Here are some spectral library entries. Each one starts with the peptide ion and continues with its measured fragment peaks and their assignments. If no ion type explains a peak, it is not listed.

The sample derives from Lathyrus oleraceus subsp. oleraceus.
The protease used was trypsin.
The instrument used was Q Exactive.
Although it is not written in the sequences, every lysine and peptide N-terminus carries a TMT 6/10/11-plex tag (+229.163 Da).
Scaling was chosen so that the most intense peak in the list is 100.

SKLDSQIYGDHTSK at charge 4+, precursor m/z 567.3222
110.072	50	Imm-H
136.075	16	Imm-Y
230.170	100	cleaved tag
376.276	23	y1
463.308	39	y2
495.305	10	b5^2
564.355	30	y3
683.403	13	y4-H2O
902.571	62	b4
1089.667	52	a6
1099.659	8	b6-H2O
1117.659	81	b6
1565.852	24	b10
Certainty: 99%

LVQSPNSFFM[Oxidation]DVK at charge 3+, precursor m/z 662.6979
120.081	88	Imm-F
212.103	17	internal PN
230.170	72	cleaved tag
281.124	19	internal SPN-H2O
299.135	13	internal SPN
315.259	18	a1
343.254	50	b1
376.275	89	y1
414.327	7	a2
442.322	62	b2
475.344	74	y2
542.386	10	a3
570.381	91	b3
590.371	56	y3
629.417	19	a4
639.403	23	b4-H2O
657.413	100	b4
673.408	38	y4-CH4SO
737.405	7	y4
820.476	37	y5-CH4SO
868.509	19	b6
927.544	9	a7
937.531	24	b7-H2O
955.540	27	b7
Certainty: 99%

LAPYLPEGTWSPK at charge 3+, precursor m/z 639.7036
136.076	4	Imm-Y
159.092	38	Imm-W
199.108	19	internal PE-CO
227.103	22	internal PE
230.170	45	cleaved tag
284.124	14	internal PEG
315.259	16	a1
343.254	37	b1
376.276	48	y1
385.171	3	internal PEGT
386.296	10	a2
414.292	78	b2
473.329	100	y2
511.344	13	b3
542.350	6	y3-H2O
560.361	35	y3
646.413	38	a4
674.408	75	b4
746.440	8	y4
759.497	26	a5
787.491	41	b5
904.513	5	y6
Certainty: 99%

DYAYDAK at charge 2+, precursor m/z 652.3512
136.076	15	Imm-Y
230.170	93	cleaved tag
345.197	100	b1
350.134	7	internal AYD
376.276	29	y1
430.286	8	y2-NH3
447.313	81	y2
480.266	25	a2
508.260	38	b2
551.303	14	a3
562.340	19	y3
579.298	43	b3
714.363	16	a4
725.402	12	y4
742.358	12	b4
796.441	9	y5
857.388	76	b5
928.426	6	b6
959.506	8	y6
Certainty: 99%

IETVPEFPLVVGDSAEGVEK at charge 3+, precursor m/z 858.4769
120.081	36	Imm-F
183.149	19	internal PL-CO
199.108	5	internal PE-CO
211.144	26	internal PL
227.103	20	internal PE
230.170	33	cleaved tag
310.212	12	internal PLV
315.259	6	a1
343.254	9	b1
374.171	10	internal PEF
376.276	30	y1
472.297	17	b2
505.318	38	y2
545.350	6	a3
555.333	7	b3-H2O
573.345	44	b3
604.386	10	y3
644.418	16	a4
654.402	16	b4-H2O
661.408	39	y4
672.413	100	b4
772.440	6	y5-H2O
790.451	12	y5
861.487	9	y6
870.513	9	a6
898.508	75	b6
948.520	11	y7
1017.582	16	a7
1045.577	86	b7
1120.570	17	y9
1142.621	17	b8
1219.640	9	y10
1255.715	7	b9
Certainty: 99%

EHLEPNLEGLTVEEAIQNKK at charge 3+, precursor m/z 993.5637
110.071	8	Imm-H
212.103	22	internal PN
230.170	65	cleaved tag
325.187	9	internal PNL
331.218	12	a1
359.213	35	b1
376.275	16	y1
454.230	7	internal LEPN
468.277	15	a2
496.272	58	b2
581.360	13	a3
609.355	35	b3
710.404	13	a4
733.532	9	y2
738.398	100	b4
835.452	7	b5
847.576	19	y3
949.493	44	b6
975.636	23	y4
1034.585	12	a7
1062.577	20	b7
1088.720	15	y5
1159.757	17	y6
1191.625	17	b8
1248.643	31	b9
1288.805	13	y7
1361.728	7	b10
1417.846	11	y8
1444.776	16	b11-H2O
Certainty: 99%